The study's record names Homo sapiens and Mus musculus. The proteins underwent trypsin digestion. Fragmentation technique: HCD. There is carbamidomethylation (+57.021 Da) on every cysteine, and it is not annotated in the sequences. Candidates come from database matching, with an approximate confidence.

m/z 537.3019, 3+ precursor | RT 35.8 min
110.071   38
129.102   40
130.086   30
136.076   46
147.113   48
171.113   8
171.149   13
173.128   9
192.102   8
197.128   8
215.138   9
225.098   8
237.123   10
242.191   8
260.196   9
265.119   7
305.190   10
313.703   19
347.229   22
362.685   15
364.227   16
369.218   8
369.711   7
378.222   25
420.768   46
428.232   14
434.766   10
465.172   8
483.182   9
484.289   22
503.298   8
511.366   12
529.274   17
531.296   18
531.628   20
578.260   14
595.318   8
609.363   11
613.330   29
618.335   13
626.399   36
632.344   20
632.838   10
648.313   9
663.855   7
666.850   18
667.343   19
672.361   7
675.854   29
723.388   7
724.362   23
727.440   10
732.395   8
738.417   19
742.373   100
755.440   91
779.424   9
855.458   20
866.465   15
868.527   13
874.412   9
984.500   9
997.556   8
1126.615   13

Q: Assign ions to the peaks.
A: 110.071 (H immonium), 129.102 (y1-H2O), 130.086 (y1-NH3), 147.113 (y1), 225.098 (int(HS)), 260.196 (y2), 305.190 (b5-NH3++), 313.703 (b5++), 347.229 (y3), 362.685 (y6-H2O++), 369.218 (b6-H2O++), 369.711 (b6-NH3++), 378.222 (b6++), 428.232 (y7++), 434.766 (b7++), 483.182 (int(EEHS)), 484.289 (y4), 511.366 (b4), 531.296 (precursor-H2O+++), 531.628 (precursor-NH3+++), 595.318 (y5-H2O), 613.330 (y5), 626.399 (b5), 632.344 (b10++), 666.850 (b11-H2O++), 667.343 (b11-NH3++), 675.854 (b11++), 723.388 (b12-H2O++), 724.362 (y6-H2O), 732.395 (b12++), 738.417 (b6-NH3), 742.373 (y6), 755.440 (b6), 855.458 (y7), 868.527 (b7), 984.500 (y8), 997.556 (b8), 1126.615 (b9)

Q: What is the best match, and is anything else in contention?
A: KRILDEIEEHSIK [confident, 99%]

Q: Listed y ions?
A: y1, y2, y3, y4, y5, y6, y7 and y8.

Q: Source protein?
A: Septin-2 (Septin2, P42208, Mus musculus), residues 197 to 209.

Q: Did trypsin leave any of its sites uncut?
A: 2, namely after K1 and R2.